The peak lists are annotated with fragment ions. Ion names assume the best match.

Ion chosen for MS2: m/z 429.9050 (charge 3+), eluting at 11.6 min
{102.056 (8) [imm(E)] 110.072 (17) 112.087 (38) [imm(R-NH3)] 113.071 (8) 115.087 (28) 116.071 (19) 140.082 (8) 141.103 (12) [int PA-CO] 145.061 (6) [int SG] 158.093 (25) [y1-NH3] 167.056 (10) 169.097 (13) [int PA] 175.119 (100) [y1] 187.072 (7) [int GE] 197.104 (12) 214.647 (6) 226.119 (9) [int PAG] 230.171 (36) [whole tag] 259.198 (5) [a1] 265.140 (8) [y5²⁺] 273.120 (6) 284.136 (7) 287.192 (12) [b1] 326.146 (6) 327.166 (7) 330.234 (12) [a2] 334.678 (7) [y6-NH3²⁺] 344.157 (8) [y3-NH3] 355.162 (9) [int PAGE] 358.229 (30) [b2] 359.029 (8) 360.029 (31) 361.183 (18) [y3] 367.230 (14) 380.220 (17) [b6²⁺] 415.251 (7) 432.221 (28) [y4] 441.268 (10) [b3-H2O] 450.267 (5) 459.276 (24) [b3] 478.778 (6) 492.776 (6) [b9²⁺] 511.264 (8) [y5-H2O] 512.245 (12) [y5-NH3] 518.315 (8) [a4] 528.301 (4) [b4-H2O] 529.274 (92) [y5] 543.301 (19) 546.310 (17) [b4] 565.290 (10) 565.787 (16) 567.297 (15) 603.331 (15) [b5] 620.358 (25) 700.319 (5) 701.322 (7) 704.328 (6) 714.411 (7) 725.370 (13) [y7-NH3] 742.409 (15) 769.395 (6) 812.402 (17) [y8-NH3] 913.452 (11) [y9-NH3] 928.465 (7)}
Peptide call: [TMT6plex]-GATSGRPAGER
Confidence in the match: firm
PTMs: a TMT 6/10/11-plex tag on the N-terminus
Formula: C49[13C]4H91N18[15N]O18
Calculated monoisotopic mass: 1286.6894 Da
Intensity explained: 65%
Backbone bonds with an ion: 10 of 10
Protein: Ubiquitin carboxyl-terminal hydrolase MINDY-1 (Mindy1, Q76LS9)
Species: Mus musculus
Neutral mass: 1286.693 Da
Stretches of unproven order: none

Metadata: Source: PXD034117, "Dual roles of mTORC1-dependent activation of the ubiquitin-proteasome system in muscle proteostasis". The analysed material came from Mus musculus. enzyme=trypsin. Acquisition instrument: Q Exactive HF.